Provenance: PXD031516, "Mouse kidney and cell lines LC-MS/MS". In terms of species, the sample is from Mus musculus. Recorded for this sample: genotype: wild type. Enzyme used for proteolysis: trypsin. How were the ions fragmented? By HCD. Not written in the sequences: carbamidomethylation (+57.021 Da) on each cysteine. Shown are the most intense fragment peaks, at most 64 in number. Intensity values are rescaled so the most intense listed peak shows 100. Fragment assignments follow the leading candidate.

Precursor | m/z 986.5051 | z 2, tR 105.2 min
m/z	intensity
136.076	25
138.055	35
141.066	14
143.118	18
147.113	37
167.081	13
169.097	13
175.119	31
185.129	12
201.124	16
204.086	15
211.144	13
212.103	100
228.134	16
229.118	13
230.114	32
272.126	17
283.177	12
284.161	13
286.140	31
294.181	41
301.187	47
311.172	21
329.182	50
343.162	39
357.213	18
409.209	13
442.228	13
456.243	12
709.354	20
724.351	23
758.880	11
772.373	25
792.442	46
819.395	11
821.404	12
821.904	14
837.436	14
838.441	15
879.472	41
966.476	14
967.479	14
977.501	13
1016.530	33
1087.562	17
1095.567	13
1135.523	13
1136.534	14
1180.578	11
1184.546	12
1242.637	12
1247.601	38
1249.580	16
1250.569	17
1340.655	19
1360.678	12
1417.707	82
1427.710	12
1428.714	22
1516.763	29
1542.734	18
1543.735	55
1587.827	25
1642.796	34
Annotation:
| m/z | ion |
|---|---|
| 136.076 | imm(Y) |
| 201.124 | a2+ |
| 228.134 | internal GVA |
| 229.118 | b2+ |
| 272.126 | internal DGV |
| 286.140 | b3+ |
| 343.162 | internal DGVA |
| 456.243 | b5+ |
| 709.354 | y12++ |
| 758.880 | y13++ |
| 792.442 | y6+ |
| 879.472 | y7+ |
| 977.501 | parent-H2O++ |
| 1016.530 | y8+ |
| 1087.562 | y9+ |
| 1180.578 | b12+ |
| 1247.601 | y10+ |
| 1360.678 | y11+ |
| 1417.707 | y12+ |
| 1516.763 | y13+ |
| 1587.827 | y14+ |
Best candidate: IDGVAVGLCAHSPYLRPF, probability 0.99
PTMs: only the fixed ones | Molecular formula: C90H138N24O24S | Precursor error: -4.1 ppm | Share of listed intensity explained: 36% | Bond coverage: 11 of 17 | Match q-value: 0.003